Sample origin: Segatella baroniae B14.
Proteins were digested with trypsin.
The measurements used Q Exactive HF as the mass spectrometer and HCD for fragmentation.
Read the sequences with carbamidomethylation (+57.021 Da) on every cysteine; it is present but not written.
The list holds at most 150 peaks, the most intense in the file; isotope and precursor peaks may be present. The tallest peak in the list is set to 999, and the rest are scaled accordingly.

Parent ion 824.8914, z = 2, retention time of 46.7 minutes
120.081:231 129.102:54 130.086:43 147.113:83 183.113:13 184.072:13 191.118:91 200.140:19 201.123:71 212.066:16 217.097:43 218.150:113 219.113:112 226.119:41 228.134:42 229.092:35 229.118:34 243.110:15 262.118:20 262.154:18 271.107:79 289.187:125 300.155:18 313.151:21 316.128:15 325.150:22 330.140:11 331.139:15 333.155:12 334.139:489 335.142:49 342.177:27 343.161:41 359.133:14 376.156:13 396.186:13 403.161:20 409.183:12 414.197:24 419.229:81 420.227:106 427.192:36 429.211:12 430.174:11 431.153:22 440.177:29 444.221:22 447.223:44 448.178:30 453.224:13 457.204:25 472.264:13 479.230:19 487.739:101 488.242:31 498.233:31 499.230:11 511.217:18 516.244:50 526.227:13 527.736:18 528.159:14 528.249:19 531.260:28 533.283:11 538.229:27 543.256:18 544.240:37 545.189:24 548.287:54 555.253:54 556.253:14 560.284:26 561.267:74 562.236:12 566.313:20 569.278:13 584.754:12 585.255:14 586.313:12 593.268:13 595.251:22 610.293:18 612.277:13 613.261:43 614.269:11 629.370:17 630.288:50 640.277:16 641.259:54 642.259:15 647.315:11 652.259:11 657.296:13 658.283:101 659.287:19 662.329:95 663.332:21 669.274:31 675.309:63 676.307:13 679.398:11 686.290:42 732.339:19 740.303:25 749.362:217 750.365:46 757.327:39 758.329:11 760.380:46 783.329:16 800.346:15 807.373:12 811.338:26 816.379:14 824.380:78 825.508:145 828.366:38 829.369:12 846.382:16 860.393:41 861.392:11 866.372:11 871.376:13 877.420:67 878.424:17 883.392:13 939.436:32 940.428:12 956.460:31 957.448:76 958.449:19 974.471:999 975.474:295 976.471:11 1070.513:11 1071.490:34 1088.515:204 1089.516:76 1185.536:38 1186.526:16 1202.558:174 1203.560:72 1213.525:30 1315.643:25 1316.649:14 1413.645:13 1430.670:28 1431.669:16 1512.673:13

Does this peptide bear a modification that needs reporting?
Nope.

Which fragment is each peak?
147.113 → y1
218.150 → y2
289.187 → y3
420.227 → y4
548.287 → y5
662.329 → y6
749.362 → y7
877.420 → y8
974.471 → y9
487.739 → y9^2
1088.515 → y10
1202.558 → y11
1315.643 → y12
1430.670 → y13
219.113 → b2
334.139 → b3
447.223 → b4
561.267 → b5
675.309 → b6
129.102 → y1-H2O
130.086 → y1-NH3
200.140 → y2-H2O
201.123 → y2-NH3
531.260 → y5-NH3
732.339 → y7-NH3
860.393 → y8-NH3
956.460 → y9-H2O
957.448 → y9-NH3
479.230 → y9-NH3^2
1070.513 → y10-H2O
1071.490 → y10-NH3
1185.536 → y11-NH3
593.268 → y11-NH3^2
316.128 → b3-H2O
429.211 → b4-H2O
543.256 → b5-H2O
544.240 → b5-NH3
657.296 → b6-H2O
658.283 → b6-NH3
883.392 → b8-NH3
191.118 → a2
419.229 → a4
647.315 → a6
816.379 → parent-NH3^2
226.119 → internal PQ
228.134 → internal LN
229.092 → internal NN
229.118 → internal DL
243.110 → internal NQ
300.155 → internal ADL
313.151 → internal PQS
330.140 → internal QSN
342.177 → internal LNN
343.161 → internal DLN
414.197 → internal ADLN
427.192 → internal NPQS
457.204 → internal DLNN
555.253 → internal PQSNQ
686.290 → internal PQSNQM
120.081 → imm F
335.142 → b3 isotope
488.242 → y9^2 isotope
556.253 → internal PQSNQ isotope
659.287 → b6-NH3 isotope
663.332 → y6 isotope
676.307 → b6 isotope
750.365 → y7 isotope
861.392 → y8-NH3 isotope
878.424 → y8 isotope
958.449 → y9-NH3 isotope
975.474 → y9 isotope
976.471 → y9 2nd isotope
1089.516 → y10 isotope
1203.560 → y11 isotope
1316.649 → y12 isotope
1431.669 → y13 isotope

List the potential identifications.
1. FADLNNPQSNQMAAK [0.99]

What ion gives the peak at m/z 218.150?
The annotation at m/z 218.150 is y2, which stands for the last 2 residues (AK), charge 1+.

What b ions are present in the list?
b2, b3, b4, b5 and b6.

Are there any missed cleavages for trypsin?
No.

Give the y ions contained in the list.
y1, y2, y3, y4, y5, y6, y7, y8, y9, y10, y11, y12 and y13.